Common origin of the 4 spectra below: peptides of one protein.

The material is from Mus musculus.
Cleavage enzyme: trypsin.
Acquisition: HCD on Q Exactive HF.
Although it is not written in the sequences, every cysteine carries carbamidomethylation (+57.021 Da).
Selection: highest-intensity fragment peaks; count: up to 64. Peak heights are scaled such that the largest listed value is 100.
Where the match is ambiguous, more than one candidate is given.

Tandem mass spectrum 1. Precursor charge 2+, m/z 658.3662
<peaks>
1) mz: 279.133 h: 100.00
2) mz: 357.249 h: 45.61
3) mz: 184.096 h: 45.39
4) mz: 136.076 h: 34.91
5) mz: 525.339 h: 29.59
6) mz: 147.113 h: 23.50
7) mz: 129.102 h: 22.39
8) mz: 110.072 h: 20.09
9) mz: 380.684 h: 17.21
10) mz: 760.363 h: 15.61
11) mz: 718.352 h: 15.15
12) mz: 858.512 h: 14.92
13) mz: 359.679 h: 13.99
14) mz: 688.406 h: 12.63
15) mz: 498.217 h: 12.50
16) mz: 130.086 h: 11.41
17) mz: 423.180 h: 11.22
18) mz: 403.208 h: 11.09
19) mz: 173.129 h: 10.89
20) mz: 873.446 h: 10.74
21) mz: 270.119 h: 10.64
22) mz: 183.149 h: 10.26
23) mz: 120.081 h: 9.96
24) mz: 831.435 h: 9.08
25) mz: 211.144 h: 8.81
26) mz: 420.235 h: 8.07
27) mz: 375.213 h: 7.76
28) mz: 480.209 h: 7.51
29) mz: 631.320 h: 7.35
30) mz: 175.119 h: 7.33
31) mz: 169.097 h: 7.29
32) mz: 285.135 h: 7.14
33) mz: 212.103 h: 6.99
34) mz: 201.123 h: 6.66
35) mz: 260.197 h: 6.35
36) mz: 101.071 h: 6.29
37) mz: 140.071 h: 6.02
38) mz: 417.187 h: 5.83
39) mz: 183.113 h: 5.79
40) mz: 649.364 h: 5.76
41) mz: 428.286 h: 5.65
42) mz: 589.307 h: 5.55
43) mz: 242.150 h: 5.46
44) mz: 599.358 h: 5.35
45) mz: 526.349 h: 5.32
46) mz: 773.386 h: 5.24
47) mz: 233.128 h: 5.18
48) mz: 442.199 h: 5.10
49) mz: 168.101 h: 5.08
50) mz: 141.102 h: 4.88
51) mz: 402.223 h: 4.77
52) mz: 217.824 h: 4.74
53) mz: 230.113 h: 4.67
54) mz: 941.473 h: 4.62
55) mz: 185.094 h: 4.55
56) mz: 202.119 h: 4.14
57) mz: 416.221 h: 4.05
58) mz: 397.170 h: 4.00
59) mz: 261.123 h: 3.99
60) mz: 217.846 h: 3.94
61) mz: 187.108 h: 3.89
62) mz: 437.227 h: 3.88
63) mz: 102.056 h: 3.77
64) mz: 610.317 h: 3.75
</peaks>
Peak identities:
147.11  y1 +K
260.20  y2 +L
357.25  y3 +P
428.29  y4 +A
525.34  y5 +P
688.41  y6 +Y
858.51  y8 +GL
230.11  b2 +QT
129.10  y1-18
130.09  y1-17
212.10  b2-18
498.22  b4-17
610.32  b5-18
773.39  b6-18
941.47  b8-18
101.07  a1
202.12  a2
649.36  parent-18^2+
136.08  immonium Y
Best match: QTK(succ)GLYPAPLK (confidence 0.99)

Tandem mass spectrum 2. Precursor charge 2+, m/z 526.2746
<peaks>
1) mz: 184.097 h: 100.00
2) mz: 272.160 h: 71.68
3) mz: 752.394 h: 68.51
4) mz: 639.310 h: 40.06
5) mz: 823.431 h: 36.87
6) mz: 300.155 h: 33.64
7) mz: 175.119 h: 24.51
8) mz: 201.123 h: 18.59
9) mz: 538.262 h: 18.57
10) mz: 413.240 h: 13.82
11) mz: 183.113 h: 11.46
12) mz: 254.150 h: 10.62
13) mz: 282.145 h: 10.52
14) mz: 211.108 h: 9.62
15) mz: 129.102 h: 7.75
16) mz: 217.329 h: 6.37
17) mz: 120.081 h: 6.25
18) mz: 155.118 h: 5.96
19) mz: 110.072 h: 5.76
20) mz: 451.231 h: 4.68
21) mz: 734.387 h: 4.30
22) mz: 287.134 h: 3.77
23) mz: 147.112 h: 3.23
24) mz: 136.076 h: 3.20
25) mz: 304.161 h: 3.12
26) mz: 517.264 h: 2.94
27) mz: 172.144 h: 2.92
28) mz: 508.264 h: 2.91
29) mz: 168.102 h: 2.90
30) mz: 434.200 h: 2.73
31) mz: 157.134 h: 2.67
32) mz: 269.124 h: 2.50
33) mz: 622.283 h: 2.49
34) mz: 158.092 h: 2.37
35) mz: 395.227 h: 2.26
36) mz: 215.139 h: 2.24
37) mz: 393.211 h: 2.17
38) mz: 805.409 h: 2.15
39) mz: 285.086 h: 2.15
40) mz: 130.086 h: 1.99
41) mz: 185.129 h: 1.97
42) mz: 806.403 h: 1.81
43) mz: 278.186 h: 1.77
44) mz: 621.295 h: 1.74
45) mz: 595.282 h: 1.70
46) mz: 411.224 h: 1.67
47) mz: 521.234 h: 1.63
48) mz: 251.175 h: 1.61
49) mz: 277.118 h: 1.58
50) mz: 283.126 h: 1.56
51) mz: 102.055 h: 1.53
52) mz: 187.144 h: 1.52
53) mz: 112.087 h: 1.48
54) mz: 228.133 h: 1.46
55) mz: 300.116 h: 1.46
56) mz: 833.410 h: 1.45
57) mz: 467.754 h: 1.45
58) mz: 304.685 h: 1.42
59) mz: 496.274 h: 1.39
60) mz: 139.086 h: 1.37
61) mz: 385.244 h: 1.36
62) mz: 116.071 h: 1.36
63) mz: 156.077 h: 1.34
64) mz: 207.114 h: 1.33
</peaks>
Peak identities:
175.12  y1 +R
304.16  y2 +E
451.23  y3 +F
538.26  y4 +S
639.31  y5 +T
752.39  y6 +L
823.43  y7 +A
300.16  b2 +K(succ)A
413.24  b3 +L
158.09  y1-17
287.13  y2-17
434.20  y3-17
521.23  y4-17
621.30  y5-18
622.28  y5-17
734.39  y6-18
806.40  y7-17
282.15  b2-18
283.13  b2-17
395.23  b3-18
496.27  b4-18
201.12  a1
272.16  a2
385.24  a3
517.26  parent-18^2+
157.13  internal-AL-28
185.13  internal-AL
187.14  internal-LT-28
215.14  internal-LT
277.12  internal-FE
102.06  immonium E
112.09  immonium R-17
120.08  immonium F
Best match: K(succ)ALTSFER (confidence 0.99)

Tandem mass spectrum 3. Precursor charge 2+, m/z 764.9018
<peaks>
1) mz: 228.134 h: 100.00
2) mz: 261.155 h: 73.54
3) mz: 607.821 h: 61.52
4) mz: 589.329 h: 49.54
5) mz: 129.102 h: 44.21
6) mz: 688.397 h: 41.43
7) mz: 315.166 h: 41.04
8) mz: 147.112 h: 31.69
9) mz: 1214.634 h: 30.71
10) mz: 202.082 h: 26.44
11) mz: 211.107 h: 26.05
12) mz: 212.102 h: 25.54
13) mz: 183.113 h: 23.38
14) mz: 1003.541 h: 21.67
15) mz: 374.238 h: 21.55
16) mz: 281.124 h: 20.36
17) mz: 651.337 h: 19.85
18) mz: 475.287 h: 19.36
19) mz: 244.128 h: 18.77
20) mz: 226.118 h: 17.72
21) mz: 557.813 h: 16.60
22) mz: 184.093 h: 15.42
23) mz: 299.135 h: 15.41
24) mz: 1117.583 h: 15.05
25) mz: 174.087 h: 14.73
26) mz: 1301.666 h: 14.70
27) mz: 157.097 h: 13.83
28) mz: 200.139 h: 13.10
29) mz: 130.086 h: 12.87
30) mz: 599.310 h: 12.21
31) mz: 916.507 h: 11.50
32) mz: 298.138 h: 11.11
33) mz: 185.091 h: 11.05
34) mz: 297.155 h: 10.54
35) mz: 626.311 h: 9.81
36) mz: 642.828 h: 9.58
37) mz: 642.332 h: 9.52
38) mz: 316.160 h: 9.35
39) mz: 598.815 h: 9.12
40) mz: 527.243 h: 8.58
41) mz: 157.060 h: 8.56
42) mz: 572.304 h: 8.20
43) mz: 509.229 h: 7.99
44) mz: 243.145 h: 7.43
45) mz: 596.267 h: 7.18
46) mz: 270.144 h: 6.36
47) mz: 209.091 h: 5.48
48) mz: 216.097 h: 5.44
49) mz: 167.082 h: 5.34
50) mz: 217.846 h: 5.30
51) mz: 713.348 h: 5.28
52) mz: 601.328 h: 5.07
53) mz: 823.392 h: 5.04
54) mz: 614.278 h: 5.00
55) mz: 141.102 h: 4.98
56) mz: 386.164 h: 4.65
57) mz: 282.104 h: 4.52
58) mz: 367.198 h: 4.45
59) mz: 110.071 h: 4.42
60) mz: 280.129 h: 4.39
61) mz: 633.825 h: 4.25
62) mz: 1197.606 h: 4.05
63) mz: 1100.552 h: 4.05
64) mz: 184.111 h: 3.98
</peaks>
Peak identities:
147.11  y1 +K
261.16  y2 +N
374.24  y3 +L
475.29  y4 +T
589.33  y5 +N
688.40  y6 +V
916.51  y7 +K(succ)
1003.54  y8 +S
1117.58  y9 +N
1214.63  y10 +P
607.82  y10^2+
1301.67  y11 +S
651.34  y11^2+
228.13  b2 +IN
315.17  b3 +S
129.10  y1-18
130.09  y1-17
243.15  y2-18
244.13  y2-17
572.30  y5-17
1100.55  y9-17
1197.61  y10-17
598.82  y10-18^2+
599.31  y10-17^2+
642.33  y11-18^2+
642.83  y11-17^2+
211.11  b2-17
297.16  b3-18
298.14  b3-17
596.27  b6-17
823.39  b7-18
626.31  b11-17^2+
200.14  a2
157.10  internal-SP-28
167.08  internal-SP-18
174.09  internal-NS-28
185.09  internal-SP
202.08  internal-NS
212.10  internal-PN
216.10  internal-NT
281.12  internal-NSP-18
299.14  internal-NSP
386.16  internal-SPNS
527.24  internal-PNSK(succ)
Best match: INSPNSK(succ)VNTLNK (confidence 0.99)

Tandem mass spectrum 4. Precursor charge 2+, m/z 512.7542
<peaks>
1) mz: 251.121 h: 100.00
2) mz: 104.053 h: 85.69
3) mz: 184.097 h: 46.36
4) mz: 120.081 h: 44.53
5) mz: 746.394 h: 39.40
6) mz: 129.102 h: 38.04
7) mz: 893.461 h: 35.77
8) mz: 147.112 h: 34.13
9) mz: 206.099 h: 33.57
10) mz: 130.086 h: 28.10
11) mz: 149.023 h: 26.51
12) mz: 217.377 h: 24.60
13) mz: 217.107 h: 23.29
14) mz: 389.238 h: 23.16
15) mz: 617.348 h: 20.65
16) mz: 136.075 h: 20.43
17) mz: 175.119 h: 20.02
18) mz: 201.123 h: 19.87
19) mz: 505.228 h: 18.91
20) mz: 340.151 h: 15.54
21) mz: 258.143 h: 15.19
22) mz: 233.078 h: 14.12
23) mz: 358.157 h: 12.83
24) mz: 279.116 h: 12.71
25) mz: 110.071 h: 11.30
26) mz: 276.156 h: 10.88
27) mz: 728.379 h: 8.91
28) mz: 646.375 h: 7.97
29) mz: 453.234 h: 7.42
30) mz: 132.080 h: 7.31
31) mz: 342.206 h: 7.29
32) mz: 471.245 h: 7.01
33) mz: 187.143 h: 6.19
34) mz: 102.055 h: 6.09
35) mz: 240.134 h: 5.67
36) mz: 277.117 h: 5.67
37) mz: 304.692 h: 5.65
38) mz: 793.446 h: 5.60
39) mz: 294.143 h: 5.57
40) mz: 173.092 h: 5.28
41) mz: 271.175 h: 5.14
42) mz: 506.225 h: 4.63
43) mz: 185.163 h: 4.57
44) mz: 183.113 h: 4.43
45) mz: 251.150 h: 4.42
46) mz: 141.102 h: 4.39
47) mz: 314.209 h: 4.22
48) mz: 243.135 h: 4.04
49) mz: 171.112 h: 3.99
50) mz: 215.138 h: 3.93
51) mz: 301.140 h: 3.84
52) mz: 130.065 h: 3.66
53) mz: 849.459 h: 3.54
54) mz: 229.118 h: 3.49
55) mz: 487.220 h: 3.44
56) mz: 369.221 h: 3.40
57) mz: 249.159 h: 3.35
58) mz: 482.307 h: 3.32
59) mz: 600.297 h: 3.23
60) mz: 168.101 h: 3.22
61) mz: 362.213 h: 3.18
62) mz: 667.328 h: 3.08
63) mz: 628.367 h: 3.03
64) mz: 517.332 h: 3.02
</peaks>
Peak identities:
147.11  y1 +K
276.16  y2 +E
389.24  y3 +L
617.35  y4 +K(succ)
746.39  y5 +E
893.46  y6 +F
279.12  b2 +MF
129.10  y1-18
130.09  y1-17
258.14  y2-18
728.38  y5-18
251.12  a2
215.14  internal-LE-28
243.14  internal-LE
277.12  internal-FE
453.23  internal-EK(succ)L-18
471.25  internal-EK(succ)L
487.22  internal-FEK(succ)-18
505.23  internal-FEK(succ)
102.06  immonium E
104.05  immonium M
120.08  immonium F
Best match: MFEK(succ)LEK (confidence 0.99)

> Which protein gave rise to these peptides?
Trifunctional enzyme subunit alpha, mitochondrial (Hadha, Q8BMS1).

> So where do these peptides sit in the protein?
INSPNSKVNTLNK (54-66), MFEKLEK (126-132), QTKGLYPAPLK (293-303), KALTSFER (415-422).

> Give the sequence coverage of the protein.
5% of the protein: 39 of 763 residues.